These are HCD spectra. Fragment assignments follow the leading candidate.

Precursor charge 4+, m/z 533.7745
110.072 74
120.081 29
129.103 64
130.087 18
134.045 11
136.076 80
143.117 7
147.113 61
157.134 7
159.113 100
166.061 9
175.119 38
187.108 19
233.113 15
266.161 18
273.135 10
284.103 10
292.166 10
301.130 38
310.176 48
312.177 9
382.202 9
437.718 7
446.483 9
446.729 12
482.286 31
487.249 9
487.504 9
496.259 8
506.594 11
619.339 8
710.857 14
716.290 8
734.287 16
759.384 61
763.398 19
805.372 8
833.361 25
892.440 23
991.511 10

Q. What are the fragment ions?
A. 175.119: y(1) +R | 312.177: y(2) +H | 482.286: y(4) +GI | 619.339: y(5) +H | 310.176: y(5)++ | 763.398: y(7) +GS | 382.202: y(7)++ | 892.440: y(8) +E | 446.729: y(8)++ | 991.511: y(9) +V | 496.259: y(9)++ | 710.857: y(13)++ | 759.384: y(14)++ +P | 506.594: y(14)+++ | 446.483: y(16)++++ +HK | 187.108: b(2) +SV | 437.718: y(8)-H2O++ | 487.249: y(9)-H2O++ | 159.113: a(2) | 266.161: internal HK | 273.135: internal YH-CO | 301.130: internal YH | 110.072: Imm-H | 120.081: Imm-F | 136.076: Imm-Y

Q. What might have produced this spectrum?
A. SVYHKPPNAFVEGSHGIHR - 99%